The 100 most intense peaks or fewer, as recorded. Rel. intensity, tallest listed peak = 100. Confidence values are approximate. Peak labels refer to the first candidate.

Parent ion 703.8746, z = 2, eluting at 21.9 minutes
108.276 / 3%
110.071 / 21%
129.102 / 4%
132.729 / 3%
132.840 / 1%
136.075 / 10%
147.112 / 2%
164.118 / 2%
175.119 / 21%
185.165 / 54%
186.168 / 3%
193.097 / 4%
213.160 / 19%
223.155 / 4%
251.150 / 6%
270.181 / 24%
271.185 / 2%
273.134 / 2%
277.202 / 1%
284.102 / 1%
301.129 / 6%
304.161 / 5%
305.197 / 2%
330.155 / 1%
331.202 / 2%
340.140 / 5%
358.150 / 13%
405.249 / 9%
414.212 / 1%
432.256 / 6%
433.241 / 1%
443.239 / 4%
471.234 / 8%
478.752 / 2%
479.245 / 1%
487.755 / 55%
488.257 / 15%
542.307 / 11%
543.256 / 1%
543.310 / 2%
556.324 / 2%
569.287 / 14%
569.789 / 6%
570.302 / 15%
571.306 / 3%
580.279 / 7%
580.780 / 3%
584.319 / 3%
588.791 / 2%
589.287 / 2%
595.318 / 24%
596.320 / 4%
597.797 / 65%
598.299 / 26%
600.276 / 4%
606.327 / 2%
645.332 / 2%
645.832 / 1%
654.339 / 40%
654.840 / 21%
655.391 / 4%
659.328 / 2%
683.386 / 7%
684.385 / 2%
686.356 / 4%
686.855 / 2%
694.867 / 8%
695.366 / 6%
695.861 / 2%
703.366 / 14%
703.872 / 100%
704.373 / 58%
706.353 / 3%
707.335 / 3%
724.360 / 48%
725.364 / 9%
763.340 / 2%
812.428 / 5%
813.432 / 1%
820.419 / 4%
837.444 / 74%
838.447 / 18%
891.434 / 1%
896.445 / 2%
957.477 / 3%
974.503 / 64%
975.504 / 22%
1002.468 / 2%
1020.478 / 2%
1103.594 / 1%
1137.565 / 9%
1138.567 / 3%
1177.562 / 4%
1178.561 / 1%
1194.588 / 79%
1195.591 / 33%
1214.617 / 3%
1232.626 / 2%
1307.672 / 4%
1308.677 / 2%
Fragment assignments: 110.071 [imm. H]; 136.075 [imm. Y]; 175.119 [y_1+]; 185.165 [a_2+]; 186.168 [a_2+ 13C]; 213.160 [b_2+]; 223.155 [int(HL-CO)]; 251.150 [int(HL)]; 270.181 [b_3+]; 271.185 [b_3+ 13C]; 273.134 [int(YH-CO)]; 301.129 [int(YH)]; 304.161 [y_2+]; 358.150 [int(GYH)]; 405.249 [a_4+]; 414.212 [int(YHL)]; 432.256 [y_3+]; 433.241 [b_4+]; 471.234 [int(IGYH)]; 478.752 [y_7-H2O++]; 479.245 [b_8-H2O++]; 487.755 [y_7++]; 488.257 [y_7++ 13C]; 542.307 [a_5+]; 543.256 [int(YHLE)]; 543.310 [a_5+ 13C]; 569.287 [y_8++]; 569.789 [y_8++ 13C]; 570.302 [b_5+]; 571.306 [b_5+ 13C]; 588.791 [y_9-H2O++]; 589.287 [y_9-NH3++]; 595.318 [y_4+]; 596.320 [y_4+ 13C]; 597.797 [y_9++]; 598.299 [y_9++ 13C]; 645.332 [y_10-H2O++]; 645.832 [y_10-H2O++ 13C]; 654.339 [y_10++]; 654.840 [y_10++ 13C]; 655.391 [a_6+]; 683.386 [b_6+]; 684.385 [b_6+ 13C]; 694.867 [p-H2O++]; 695.366 [p-H2O++ 13C]; 703.872 [p++]; 704.373 [p++ 13C]; 706.353 [y_5-H2O+]; 707.335 [y_5-NH3+]; 724.360 [y_5+]; 725.364 [y_5+ 13C]; 812.428 [b_7+]; 813.432 [b_7+ 13C]; 820.419 [y_6-NH3+]; 837.444 [y_6+]; 838.447 [y_6+ 13C]; 957.477 [b_8-H2O+]; 974.503 [y_7+]; 975.504 [y_7+ 13C]; 1103.594 [b_9+]; 1137.565 [y_8+]; 1138.567 [y_8+ 13C]; 1177.562 [y_9-NH3+]; 1178.561 [y_9-NH3+ 13C]; 1194.588 [y_9+]; 1195.591 [y_9+ 13C]; 1214.617 [b_10-H2O+]; 1232.626 [b_10+]; 1307.672 [y_10+]; 1308.677 [y_10+ 13C]
Top candidate: VIGYHLEYKER
P(correct): 99%
Mods: none
Molecular formula: C65H99N17O18
Bond coverage: 10 of 10
From protein: Titin (TTN, Q8WZ42)
Protein's organism: Homo sapiens
Precursor neutral mass: 1405.735 Da

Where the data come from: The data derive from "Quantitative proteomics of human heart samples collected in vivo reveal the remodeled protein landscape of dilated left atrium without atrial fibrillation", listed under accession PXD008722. The biological source of the sample is Homo sapiens. Digestion was done with trypsin. Recorded with HCD fragmentation (instrument: Q Exactive).